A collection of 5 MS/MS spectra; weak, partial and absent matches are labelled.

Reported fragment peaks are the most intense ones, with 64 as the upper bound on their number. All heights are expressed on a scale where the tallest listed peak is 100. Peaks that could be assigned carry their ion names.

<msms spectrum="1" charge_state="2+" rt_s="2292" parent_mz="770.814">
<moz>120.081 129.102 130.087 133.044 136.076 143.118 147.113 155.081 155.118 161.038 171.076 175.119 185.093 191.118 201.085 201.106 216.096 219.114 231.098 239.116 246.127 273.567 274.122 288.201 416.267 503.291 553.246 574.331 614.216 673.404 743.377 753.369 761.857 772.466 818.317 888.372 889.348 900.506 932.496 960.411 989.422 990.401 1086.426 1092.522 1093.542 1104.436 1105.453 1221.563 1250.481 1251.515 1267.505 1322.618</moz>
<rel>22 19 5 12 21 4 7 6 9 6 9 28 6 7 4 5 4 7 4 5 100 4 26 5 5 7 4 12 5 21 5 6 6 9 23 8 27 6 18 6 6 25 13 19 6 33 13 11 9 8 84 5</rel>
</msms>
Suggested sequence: none found

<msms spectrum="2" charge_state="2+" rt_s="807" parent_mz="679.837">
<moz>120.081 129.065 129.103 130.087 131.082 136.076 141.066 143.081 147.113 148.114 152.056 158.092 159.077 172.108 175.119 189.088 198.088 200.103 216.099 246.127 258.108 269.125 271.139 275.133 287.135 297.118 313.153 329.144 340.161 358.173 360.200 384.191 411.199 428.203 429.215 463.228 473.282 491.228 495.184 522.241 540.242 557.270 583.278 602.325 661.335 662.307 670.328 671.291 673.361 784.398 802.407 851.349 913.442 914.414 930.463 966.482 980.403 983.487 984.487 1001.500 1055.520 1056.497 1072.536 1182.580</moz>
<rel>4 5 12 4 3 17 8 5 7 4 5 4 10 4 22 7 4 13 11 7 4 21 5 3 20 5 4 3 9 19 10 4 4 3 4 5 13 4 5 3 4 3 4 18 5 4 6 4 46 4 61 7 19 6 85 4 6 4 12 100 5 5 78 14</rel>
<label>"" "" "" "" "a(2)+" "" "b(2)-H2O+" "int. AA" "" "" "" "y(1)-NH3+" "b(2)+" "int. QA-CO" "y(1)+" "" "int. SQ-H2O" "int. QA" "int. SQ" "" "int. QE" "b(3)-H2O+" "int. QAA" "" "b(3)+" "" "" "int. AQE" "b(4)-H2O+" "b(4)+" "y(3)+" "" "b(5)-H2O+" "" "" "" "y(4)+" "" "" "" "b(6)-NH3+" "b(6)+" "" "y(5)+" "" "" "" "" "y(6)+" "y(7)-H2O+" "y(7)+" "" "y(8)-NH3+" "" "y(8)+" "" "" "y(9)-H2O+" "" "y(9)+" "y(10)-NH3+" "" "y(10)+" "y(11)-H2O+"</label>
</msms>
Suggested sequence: ASQAAQEAEINAR, probability 0.99
Theoretical neutral mass: 1357.6586 Da
Cleavages seen: 10 of 12
Source protein: Laminin subunit gamma-1 (LAMC1, P11047)
Protein positions: 1492-1504

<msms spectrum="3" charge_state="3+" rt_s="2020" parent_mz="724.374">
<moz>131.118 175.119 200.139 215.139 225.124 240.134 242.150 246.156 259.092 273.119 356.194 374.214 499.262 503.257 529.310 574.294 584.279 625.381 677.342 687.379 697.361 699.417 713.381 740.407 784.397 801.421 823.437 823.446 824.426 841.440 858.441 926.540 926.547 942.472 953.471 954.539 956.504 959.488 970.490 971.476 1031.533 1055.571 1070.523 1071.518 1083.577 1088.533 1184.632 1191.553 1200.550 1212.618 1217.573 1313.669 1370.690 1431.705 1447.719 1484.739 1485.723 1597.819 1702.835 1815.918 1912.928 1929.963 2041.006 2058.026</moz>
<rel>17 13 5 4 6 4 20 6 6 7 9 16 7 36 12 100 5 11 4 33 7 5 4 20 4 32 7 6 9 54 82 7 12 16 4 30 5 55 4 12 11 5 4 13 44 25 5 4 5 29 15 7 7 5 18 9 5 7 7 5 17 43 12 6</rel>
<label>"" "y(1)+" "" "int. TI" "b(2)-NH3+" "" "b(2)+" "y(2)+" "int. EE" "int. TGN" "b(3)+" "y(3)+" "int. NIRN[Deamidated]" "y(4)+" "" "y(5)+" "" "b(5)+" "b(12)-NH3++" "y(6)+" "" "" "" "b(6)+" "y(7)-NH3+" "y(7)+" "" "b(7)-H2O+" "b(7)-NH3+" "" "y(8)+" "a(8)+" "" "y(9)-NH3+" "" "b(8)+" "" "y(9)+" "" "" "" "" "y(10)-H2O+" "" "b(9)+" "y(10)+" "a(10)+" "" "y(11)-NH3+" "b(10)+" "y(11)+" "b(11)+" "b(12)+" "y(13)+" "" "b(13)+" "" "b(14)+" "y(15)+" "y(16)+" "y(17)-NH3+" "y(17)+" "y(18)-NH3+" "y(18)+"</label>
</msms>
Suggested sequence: LQNIRN[Deamidated]TIEETGNLAEQAR, probability 0.99
Theoretical neutral mass: 2170.0978 Da
Cleavages seen: 17 of 18
Source protein: Laminin subunit gamma-1 (LAMC1, P11047)
Protein positions: 1117-1135

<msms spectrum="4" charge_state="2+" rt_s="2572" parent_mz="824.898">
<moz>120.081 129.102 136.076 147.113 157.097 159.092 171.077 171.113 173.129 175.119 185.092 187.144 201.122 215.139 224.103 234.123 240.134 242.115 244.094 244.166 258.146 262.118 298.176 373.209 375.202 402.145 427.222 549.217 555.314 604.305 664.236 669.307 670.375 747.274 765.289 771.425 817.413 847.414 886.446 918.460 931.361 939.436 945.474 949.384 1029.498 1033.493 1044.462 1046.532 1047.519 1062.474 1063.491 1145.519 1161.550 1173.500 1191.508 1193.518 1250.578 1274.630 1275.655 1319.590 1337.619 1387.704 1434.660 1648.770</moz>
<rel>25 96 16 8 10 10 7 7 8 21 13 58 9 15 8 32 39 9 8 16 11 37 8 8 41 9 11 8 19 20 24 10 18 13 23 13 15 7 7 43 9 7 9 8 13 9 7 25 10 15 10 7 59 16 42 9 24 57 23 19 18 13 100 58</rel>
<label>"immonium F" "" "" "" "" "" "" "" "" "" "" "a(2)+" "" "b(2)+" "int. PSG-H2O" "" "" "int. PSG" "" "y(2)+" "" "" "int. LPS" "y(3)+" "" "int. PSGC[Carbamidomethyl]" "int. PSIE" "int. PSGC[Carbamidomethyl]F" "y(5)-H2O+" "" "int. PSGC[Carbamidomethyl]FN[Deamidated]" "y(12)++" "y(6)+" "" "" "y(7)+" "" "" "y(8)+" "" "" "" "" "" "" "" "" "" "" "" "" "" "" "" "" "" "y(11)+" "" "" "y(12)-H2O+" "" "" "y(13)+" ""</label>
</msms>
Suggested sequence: TLPSGC[Carbamidomethyl]FN[Deamidated]TPSIEKP, probability 0.98
Theoretical neutral mass: 1647.7814 Da
Cleavages seen: 8 of 14
Source protein: Laminin subunit gamma-1 (LAMC1, P11047)
Protein positions: 1595-1609

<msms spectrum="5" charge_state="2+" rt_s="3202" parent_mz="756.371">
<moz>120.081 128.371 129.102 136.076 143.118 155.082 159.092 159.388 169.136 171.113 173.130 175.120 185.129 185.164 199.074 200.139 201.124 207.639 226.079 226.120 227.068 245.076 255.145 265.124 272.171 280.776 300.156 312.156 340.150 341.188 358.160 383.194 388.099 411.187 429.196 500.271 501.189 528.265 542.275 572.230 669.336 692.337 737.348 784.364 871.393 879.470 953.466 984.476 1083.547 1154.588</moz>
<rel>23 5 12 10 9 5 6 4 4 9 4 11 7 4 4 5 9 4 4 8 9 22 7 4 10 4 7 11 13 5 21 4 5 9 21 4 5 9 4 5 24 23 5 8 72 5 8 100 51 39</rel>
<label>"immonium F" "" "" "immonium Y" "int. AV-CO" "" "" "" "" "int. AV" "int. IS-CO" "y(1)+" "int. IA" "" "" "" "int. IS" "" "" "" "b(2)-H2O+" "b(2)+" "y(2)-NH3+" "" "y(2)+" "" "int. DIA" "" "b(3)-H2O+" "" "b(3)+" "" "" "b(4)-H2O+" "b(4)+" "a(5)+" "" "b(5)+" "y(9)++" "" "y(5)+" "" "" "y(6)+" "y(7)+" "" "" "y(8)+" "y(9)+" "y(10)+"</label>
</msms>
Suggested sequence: Q[Deamidated]DIAVISDSYFPR, probability 0.99
Theoretical neutral mass: 1510.7304 Da
Cleavages seen: 9 of 12
Source protein: Laminin subunit gamma-1 (LAMC1, P11047)
Protein positions: 545-557

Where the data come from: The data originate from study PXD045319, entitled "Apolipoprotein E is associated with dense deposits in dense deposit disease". Species sampled: Homo sapiens. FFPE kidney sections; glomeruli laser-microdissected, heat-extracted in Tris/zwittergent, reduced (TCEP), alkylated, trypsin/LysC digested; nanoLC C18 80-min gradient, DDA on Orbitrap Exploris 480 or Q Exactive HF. Digestion was done with trypsin.